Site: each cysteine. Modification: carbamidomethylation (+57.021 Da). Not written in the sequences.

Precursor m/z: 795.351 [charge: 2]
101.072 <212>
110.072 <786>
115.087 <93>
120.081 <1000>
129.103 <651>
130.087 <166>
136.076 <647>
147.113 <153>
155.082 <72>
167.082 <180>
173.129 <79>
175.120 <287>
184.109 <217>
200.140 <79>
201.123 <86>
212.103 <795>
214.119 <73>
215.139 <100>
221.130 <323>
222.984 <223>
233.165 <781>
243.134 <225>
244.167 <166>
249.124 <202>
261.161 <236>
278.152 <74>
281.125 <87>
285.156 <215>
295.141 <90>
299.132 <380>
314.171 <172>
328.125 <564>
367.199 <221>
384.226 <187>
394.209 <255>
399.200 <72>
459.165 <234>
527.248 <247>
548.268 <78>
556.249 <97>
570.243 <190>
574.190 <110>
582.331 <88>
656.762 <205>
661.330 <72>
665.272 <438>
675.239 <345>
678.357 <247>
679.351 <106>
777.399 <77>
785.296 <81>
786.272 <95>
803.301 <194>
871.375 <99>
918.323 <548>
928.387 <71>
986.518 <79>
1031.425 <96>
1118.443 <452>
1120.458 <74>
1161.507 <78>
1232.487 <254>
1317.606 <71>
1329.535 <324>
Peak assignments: y3 +HGD = 328.125; y4 +M = 459.165; y5 +D = 574.190; y6 +T = 675.239; y7 +Q = 803.301; y8 +D = 918.323; y10 +SL = 1118.443; y11 +N = 1232.487; y12 +P = 1329.535; y12 2+ = 665.272; b2 +LF = 261.161; y7-H2O = 785.296; y7-NH3 = 786.272; y12-NH3 2+ = 656.762; a2 = 233.165; internal SL-CO = 173.129; internal PN-CO = 184.109; internal SL = 201.123; internal PN = 212.103; internal PNS-H2O = 281.125; internal PNS = 299.132; internal PNSLD = 527.248; imm Q = 101.072; imm H = 110.072; imm F = 120.081
Best candidate: LFPNSLDQTDMHGD
Confidence: 0.99
Mods: none; Molecular formula: C67H100N18O25S; Calculated monoisotopic mass: 1588.6828 Da; Intensity explained: 58%; Source protein: Calreticulin (CALR, P27797); Location: 112-125; Observed mass: 1588.687 Da

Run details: Organism of origin: Homo sapiens. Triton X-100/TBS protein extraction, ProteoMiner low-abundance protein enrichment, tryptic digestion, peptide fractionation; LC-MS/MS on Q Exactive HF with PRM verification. The peptide ions were fragmented by HCD.